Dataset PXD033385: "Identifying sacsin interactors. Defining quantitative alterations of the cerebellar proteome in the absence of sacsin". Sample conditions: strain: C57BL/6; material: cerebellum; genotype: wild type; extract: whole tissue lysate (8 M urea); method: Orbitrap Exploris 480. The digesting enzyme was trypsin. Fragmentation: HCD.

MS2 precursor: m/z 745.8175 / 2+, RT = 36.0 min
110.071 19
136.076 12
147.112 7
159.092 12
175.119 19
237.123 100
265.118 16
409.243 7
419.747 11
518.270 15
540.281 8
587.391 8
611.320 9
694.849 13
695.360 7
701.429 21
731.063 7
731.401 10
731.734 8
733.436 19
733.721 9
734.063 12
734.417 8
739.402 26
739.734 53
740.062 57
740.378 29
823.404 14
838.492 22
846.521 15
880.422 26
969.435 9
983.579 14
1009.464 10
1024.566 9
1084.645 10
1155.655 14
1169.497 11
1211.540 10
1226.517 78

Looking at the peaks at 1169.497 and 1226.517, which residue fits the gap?
The gap is 57.020, which matches glycine (G), residue mass 57.021.

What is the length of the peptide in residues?
A total of 14 residues.

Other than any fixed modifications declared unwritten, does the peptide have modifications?
Modifications to report: none.

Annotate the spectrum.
{"147.112": "y1 +K", "409.243": "y3 +YV", "540.281": "y4 +M", "611.320": "y5 +A", "823.404": "y7 +PD", "880.422": "y8 +G", "1009.464": "y9 +E", "1169.497": "y11 +GC", "1226.517": "y12 +G", "265.118": "b2 +TY", "237.123": "a2", "136.076": "Imm-Y"}

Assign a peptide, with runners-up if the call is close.
TYGGCEGPDAMYVK [confident, 99%]

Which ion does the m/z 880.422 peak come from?
You are looking at y8 at m/z 880.422, which corresponds to the last 8 residues (GPDAMYVK), charge 1+.

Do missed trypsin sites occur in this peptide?
Missed cleavages: none.

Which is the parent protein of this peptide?
Elongin-C (ELOC, Q15369, Homo sapiens), residues 7 to 20; number of other genes with the same peptide: 1.

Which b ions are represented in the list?
b2.